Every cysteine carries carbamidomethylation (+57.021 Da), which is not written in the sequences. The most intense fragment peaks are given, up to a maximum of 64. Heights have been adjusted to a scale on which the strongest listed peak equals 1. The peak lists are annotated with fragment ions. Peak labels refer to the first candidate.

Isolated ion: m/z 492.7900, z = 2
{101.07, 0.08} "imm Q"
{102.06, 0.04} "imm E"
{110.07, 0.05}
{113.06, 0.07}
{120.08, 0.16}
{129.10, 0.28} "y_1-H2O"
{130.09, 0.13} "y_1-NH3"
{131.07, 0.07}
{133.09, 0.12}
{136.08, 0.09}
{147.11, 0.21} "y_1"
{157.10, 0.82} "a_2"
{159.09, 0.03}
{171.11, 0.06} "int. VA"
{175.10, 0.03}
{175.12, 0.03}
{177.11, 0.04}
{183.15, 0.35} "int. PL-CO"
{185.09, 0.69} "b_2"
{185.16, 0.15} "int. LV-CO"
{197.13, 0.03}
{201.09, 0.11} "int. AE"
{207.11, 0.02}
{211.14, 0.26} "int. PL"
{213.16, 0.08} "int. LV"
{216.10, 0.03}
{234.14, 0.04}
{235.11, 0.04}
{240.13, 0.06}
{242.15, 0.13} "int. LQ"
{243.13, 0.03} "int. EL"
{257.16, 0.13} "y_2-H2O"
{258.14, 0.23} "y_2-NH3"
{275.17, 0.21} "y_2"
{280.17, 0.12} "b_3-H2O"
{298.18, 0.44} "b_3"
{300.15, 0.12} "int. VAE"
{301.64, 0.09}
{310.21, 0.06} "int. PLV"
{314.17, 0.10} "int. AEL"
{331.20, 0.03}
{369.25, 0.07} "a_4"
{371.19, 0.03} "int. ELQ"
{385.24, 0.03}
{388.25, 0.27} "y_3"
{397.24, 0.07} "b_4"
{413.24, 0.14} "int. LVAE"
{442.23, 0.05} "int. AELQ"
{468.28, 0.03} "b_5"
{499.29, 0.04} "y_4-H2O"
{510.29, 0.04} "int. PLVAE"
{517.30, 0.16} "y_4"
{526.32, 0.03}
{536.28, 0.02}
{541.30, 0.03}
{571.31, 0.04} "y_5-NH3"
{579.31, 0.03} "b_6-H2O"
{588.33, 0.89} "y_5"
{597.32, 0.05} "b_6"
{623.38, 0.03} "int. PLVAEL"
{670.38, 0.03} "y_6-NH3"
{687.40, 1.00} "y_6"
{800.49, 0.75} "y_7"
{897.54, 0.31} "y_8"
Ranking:
1) SPLVAELQK - 99%
Modifications: none; Formula: C44H77N11O14; Calculated monoisotopic mass: 983.5651 Da; Error: +0.3 ppm; Bonds covered: 8 of 8; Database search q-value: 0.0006; Precursor neutral mass: 983.565 Da; Stretches of unproven order: none

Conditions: The biological source of the sample is Xenopus laevis. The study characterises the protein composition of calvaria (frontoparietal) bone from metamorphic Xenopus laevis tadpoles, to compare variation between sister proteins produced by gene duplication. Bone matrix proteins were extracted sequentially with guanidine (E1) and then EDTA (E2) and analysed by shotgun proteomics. Conditions of this sample: material: calvaria bone (frontoparietal); time: stage NF60 (metamorphic tadpole). Digest: trypsin. Instrument for these spectra: Q Exactive HF-X. The peak lists were processed by MaxQuant, which moves fragments of known charge to their 1+ m/z.